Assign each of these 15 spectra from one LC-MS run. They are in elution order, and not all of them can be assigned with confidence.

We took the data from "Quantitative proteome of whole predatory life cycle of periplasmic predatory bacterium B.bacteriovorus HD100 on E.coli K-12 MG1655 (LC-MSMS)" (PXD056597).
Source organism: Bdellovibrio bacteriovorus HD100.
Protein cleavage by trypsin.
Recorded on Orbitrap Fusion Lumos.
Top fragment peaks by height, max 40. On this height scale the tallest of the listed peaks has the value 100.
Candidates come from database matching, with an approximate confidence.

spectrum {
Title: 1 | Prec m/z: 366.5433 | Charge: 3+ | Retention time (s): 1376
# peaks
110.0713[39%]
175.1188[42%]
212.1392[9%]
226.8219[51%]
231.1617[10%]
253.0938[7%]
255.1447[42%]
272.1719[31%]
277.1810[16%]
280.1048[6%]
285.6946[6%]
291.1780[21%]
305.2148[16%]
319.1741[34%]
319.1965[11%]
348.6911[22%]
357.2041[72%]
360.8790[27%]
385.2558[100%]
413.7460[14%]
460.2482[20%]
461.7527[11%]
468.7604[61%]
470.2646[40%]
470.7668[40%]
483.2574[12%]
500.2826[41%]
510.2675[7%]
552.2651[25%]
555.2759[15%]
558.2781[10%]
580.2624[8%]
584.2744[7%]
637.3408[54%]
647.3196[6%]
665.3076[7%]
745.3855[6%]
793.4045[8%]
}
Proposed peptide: no peptide assigned

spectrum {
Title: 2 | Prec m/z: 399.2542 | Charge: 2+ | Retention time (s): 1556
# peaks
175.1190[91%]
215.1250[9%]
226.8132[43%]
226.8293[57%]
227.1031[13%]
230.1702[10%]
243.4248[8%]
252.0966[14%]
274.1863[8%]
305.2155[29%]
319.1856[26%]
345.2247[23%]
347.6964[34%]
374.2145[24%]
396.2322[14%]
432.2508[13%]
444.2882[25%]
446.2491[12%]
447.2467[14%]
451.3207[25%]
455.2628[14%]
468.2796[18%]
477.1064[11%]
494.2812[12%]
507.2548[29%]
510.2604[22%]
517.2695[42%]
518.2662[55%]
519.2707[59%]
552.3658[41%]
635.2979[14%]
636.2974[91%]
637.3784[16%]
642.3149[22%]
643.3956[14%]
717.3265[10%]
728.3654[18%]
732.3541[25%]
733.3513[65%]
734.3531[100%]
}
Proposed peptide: unidentified

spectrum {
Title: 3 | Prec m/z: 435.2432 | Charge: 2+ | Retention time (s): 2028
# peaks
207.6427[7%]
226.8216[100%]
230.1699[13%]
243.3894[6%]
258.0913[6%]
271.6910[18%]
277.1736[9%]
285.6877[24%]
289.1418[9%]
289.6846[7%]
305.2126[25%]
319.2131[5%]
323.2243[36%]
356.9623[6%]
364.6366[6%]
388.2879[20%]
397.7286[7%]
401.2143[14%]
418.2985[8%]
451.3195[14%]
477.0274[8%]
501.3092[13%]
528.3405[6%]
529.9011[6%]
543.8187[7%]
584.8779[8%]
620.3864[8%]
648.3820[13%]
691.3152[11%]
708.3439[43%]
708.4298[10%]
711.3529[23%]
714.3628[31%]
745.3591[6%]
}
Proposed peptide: no peptide assigned

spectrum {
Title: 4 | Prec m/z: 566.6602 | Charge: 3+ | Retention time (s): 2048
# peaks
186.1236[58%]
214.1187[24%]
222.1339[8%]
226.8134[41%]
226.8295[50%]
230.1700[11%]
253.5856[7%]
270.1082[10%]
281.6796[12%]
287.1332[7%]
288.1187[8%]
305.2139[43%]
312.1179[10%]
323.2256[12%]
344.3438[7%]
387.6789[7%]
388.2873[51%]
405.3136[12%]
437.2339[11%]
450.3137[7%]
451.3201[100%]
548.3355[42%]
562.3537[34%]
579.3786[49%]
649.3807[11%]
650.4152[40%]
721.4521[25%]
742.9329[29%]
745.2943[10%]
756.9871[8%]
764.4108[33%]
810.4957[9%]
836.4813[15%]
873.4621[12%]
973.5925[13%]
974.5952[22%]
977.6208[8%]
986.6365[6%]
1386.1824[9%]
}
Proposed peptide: unassigned

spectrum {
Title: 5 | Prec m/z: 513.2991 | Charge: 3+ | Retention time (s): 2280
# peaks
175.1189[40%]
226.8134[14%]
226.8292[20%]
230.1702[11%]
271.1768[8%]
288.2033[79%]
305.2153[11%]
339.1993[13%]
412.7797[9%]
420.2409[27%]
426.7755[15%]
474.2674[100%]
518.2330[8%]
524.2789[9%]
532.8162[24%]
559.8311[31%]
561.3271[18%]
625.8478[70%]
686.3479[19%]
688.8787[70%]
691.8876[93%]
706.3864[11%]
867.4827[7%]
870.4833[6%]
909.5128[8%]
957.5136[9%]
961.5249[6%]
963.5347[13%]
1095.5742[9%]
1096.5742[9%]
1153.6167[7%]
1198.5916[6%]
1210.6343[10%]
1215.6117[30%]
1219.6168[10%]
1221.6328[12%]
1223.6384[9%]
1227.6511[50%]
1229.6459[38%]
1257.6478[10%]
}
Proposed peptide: (tmtpro)-DK(tmtpro)PDGEIR
Est. probability: 0.95
Calculated monoisotopic mass: 1536.8757 Da
Bonds covered: 6 of 7
Species: Bdellovibrio bacteriovorus
Residues the ladder does not order: P3-D4
Fragment matches: 175.1189 = y1; 288.2033 = y2; 474.2674 = y4; 686.3479 = y6; 559.8311 = y7^2+; 420.2409 = b1; 426.7755 = b2^2+; 532.8162 = b4^2+; 561.3271 = b5^2+; 625.8478 = b6^2+; 271.1768 = y2-NH3; 305.2153 = intact tag

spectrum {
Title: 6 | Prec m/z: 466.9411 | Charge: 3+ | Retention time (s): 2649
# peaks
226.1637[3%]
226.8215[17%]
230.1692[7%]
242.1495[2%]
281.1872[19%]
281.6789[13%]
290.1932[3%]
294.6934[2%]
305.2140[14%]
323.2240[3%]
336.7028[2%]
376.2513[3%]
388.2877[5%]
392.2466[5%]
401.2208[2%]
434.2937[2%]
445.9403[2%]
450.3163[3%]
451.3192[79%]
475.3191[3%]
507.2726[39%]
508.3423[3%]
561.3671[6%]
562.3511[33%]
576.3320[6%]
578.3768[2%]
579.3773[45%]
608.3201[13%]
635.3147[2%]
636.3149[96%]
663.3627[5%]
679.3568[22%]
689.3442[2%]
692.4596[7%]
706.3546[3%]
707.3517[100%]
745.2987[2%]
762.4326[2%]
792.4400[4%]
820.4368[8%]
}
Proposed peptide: (tmtpro)-SDEALQK(tmtpro)
Est. probability: 0.90
Calculated monoisotopic mass: 1397.8011 Da
Bonds covered: 6 of 6
Species: Bdellovibrio bacteriovorus
Residues the ladder does not order: none
Fragment matches: 451.3192 = y1; 226.1637 = y1^2+; 579.3773 = y2; 290.1932 = y2^2+; 692.4596 = y3; 392.2466 = b1; 507.2726 = b2; 636.3149 = b3; 707.3517 = b4; 820.4368 = b5; 434.2937 = y1-NH3; 561.3671 = y2-H2O; 562.3511 = y2-NH3; 281.6789 = y2-NH3^2+; 689.3442 = b4-H2O; 608.3201 = a3; 679.3568 = a4; 792.4400 = a5; 242.1495 = internal-LQ; 305.2140 = intact tag

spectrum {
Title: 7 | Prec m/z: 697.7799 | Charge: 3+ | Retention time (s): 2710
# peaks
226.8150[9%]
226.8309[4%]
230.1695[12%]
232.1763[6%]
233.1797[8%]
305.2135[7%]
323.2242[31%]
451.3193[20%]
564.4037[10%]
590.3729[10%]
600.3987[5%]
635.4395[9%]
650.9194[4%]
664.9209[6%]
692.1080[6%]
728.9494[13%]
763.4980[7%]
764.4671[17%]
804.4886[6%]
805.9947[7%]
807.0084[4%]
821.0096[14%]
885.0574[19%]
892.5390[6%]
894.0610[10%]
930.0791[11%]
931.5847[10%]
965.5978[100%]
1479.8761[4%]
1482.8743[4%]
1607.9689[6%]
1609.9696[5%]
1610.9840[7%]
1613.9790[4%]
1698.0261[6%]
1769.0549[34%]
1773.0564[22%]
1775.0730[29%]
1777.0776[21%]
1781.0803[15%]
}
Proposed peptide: none found

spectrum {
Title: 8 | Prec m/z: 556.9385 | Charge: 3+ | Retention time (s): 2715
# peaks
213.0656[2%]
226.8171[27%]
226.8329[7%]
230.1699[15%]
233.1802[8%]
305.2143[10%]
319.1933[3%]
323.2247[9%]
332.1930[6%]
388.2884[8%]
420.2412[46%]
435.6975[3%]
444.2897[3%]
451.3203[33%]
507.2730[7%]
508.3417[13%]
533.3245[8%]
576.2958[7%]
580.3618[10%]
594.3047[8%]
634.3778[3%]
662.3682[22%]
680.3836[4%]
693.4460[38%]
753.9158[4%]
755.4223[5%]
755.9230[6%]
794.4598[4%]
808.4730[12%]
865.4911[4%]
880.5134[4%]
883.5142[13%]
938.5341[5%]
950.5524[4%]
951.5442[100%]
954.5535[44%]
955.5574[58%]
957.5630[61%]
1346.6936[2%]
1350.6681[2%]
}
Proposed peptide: unassigned

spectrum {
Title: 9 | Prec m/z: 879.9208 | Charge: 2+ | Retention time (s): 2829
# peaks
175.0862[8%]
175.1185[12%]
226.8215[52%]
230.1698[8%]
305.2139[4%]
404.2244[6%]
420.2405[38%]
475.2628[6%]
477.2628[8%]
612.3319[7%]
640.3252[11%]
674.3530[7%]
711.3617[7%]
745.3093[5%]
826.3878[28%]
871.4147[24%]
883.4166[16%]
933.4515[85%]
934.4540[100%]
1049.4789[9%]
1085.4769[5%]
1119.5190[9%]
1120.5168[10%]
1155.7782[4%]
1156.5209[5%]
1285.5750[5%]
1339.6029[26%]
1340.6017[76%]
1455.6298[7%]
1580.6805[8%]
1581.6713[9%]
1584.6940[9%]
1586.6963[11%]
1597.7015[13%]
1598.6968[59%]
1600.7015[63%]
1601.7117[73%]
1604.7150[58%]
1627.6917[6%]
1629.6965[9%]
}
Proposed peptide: no peptide assigned

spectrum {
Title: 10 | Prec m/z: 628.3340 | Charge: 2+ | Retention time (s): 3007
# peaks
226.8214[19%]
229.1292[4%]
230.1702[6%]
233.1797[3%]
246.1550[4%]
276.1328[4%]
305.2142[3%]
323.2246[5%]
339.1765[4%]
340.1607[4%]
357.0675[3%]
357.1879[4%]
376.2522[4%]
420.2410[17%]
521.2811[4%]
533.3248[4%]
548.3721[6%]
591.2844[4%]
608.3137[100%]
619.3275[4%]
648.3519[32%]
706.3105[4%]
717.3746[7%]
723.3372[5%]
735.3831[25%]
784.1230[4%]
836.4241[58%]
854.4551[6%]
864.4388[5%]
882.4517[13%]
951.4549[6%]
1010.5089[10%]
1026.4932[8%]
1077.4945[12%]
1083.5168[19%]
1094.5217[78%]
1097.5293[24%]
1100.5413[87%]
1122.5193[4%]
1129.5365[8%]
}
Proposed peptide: (tmtpro)-DIDSFQAR
Est. probability: 0.98
Calculated monoisotopic mass: 1254.6529 Da
Bonds covered: 6 of 7
Species: Bdellovibrio bacteriovorus
Residues the ladder does not order: A7-R8
Fragment matches: 246.1550 = y2; 521.2811 = y4; 608.3137 = y5; 723.3372 = y6; 836.4241 = y7; 420.2410 = b1; 533.3248 = b2; 648.3519 = b3; 735.3831 = b4; 882.4517 = b5; 1010.5089 = b6; 229.1292 = y2-NH3; 357.1879 = y3-NH3; 591.2844 = y5-NH3; 706.3105 = y6-NH3; 717.3746 = b4-H2O; 864.4388 = b5-H2O; 854.4551 = a5; 619.3275 = prec-H2O^2+; 276.1328 = internal-FQ; 305.2142 = intact tag

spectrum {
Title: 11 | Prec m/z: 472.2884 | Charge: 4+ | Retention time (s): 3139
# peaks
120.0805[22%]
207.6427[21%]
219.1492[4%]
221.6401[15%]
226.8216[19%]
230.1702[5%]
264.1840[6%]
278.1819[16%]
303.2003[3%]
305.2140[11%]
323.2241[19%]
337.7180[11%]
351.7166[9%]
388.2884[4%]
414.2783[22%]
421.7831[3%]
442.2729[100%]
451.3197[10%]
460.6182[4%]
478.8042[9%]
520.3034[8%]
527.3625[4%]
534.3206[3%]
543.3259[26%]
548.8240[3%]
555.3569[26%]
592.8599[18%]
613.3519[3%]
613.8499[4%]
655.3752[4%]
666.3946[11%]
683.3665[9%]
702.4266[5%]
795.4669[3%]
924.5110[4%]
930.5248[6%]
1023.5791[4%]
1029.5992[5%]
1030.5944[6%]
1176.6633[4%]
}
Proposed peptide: unassigned

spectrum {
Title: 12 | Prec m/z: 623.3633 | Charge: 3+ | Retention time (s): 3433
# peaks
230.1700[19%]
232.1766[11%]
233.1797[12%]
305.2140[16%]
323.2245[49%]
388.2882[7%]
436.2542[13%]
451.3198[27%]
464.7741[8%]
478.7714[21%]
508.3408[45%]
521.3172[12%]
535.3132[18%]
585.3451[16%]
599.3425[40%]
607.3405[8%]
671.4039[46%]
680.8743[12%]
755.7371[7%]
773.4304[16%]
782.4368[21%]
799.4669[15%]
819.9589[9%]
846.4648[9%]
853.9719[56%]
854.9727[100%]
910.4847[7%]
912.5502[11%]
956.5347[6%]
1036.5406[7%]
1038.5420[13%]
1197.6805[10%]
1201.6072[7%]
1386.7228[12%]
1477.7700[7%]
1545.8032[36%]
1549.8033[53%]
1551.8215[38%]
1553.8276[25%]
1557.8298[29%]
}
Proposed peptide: (tmtpro)-MSEEK(tmtpro)FGK(tmtpro)
Est. probability: 0.70
Fragment matches: 451.3198 = y1; 508.3408 = y2; 436.2542 = b1; 607.3405 = b5^2+; 680.8743 = b6^2+; 305.2140 = intact tag

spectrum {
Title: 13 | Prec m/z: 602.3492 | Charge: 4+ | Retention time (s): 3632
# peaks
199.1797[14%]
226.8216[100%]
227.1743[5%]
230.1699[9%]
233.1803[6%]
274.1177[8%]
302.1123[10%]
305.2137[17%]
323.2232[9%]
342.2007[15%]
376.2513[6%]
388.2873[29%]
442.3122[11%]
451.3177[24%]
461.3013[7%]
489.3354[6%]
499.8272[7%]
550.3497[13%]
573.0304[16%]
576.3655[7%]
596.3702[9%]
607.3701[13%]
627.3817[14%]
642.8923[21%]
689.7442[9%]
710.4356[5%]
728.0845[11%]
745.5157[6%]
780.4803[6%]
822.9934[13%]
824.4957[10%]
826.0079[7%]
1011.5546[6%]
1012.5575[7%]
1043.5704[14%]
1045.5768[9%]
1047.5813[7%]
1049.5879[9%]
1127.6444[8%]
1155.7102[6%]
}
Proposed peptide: none found

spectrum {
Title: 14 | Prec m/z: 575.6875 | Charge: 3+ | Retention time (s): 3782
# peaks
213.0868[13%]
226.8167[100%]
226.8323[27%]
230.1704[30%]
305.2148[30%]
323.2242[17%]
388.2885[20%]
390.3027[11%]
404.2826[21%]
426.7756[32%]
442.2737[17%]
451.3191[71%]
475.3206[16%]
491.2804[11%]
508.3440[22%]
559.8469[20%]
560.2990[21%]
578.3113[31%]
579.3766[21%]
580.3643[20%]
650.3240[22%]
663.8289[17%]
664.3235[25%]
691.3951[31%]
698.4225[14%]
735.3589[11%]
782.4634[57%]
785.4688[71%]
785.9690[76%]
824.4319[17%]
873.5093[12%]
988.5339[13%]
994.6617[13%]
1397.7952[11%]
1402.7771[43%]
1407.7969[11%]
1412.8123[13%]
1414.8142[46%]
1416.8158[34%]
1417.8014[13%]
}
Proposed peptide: (tmtpro)-K(tmtpro)DFFAGK(tmtpro)
Est. probability: 0.85
Calculated monoisotopic mass: 1724.0443 Da
Bonds covered: 5 of 6
Species: Bdellovibrio bacteriovorus
Residues the ladder does not order: none
Fragment matches: 451.3191 = y1; 508.3440 = y2; 579.3766 = y3; 873.5093 = y5; 988.5339 = y6; 426.7756 = b2^2+; 305.2148 = intact tag

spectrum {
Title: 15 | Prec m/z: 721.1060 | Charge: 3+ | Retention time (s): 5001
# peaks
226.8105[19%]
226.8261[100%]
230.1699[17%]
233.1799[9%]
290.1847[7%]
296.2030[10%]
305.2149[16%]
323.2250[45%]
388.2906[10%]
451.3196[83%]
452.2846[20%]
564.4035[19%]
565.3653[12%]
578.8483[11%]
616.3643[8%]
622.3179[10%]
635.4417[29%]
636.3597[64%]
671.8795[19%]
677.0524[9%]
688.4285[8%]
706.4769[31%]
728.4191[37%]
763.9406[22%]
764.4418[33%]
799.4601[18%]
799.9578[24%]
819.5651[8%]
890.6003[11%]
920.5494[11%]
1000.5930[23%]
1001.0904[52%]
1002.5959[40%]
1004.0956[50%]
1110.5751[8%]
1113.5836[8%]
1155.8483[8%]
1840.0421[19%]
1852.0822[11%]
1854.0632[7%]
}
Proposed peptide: no confident match